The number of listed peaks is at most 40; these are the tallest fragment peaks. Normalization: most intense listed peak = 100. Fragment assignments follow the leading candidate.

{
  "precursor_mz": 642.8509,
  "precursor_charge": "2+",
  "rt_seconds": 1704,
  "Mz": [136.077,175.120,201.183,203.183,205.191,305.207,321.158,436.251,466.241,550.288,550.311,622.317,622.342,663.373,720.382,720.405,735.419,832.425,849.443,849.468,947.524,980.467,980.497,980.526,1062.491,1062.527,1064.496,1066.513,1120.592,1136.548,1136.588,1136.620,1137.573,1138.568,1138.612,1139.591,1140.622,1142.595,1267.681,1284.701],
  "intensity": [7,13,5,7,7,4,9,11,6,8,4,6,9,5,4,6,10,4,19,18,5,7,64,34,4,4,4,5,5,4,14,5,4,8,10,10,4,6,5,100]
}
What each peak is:
136.08: Imm-Y
175.12: y1
321.16: y2-17
436.25: b1
466.24: y4
550.29: b2
622.34: y6
663.37: b3
720.41: b4
735.42: y7
832.43: y8-17
849.47: y8
947.52: b7
1284.70: parent
Match: [+304.2054]-MNLGVGAYR
Chance of being right: 0.99
Modified residues: an iTRAQ 8-plex tag on the N-terminus; Molecular formula: C49[13C]7H93N16[15N]O15S; Share of listed intensity explained: 45%; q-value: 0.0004; Protein's organism: Felis catus; Precursor neutral mass: 1283.687 Da; Residues whose order the peaks leave open: G6-A7

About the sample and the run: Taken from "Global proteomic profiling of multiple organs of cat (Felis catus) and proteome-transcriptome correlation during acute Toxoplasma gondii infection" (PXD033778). Sampled organism(s): Felis catus. Sample details: time: 7 days post-infection. The digestion used trypsin. These spectra were measured on TripleTOF 5600.